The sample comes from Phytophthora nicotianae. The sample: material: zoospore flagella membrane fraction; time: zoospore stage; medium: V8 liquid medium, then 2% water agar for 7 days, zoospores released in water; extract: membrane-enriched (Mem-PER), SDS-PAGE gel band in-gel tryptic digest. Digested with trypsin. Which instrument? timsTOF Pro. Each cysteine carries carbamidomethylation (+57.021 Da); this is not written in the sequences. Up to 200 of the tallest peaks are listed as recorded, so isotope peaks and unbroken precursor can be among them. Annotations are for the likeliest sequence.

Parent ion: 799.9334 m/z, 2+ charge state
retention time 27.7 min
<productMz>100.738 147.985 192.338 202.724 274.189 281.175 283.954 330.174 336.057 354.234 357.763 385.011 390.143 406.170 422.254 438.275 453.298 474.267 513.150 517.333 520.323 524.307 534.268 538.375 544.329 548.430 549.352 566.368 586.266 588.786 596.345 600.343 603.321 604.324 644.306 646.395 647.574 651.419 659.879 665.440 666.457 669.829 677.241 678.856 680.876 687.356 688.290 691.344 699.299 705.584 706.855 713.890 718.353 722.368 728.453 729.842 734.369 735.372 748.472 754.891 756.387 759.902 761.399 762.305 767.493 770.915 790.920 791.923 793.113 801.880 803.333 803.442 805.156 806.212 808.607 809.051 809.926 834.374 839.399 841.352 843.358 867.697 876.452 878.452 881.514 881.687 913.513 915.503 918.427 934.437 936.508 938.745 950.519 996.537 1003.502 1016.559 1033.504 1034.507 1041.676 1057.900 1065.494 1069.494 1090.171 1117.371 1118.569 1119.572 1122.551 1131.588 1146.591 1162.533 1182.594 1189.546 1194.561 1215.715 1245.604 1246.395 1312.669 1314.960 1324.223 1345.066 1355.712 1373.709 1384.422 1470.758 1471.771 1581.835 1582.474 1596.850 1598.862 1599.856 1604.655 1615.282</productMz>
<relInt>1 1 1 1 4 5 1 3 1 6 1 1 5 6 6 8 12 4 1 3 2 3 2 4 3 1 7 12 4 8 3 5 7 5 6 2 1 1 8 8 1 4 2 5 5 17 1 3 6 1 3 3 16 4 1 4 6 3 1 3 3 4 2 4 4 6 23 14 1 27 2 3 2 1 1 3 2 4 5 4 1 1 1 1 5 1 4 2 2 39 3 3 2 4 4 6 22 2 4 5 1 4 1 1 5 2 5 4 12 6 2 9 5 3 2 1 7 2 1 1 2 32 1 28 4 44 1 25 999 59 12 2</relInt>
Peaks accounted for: y(4) (603.321), y(5) (718.353), y(7) (934.437), y(8) (1033.504), y(9) (1146.591), y(11) (1373.709), y(11)^2 (687.356), y(12) (1470.758), b(5) (566.368), b(6) (665.440), b(8) (881.514), b(9) (996.537), y(11)-18 (1355.712), y(11)-17^2 (678.856), b(5)-17 (549.352), b(7)-18 (748.472), a(5) (538.375), precursor-18^2 (790.920), precursor (1598.862), y(4) 13C (604.324), y(8) 13C (1034.507), y(12) 13C (1471.771), precursor 13C (1599.856)
Putative peptide: KPQVLVTDDWELR, probability 99%
Calculated monoisotopic mass: 1597.8464 Da
Error: +3.7 ppm
Matched intensity: 75%
Bonds covered: 7 of 12
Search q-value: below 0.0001
Precursor neutral mass: 1597.852 Da
Order taken from the database: Q3-V4, T7-D8, W10-R13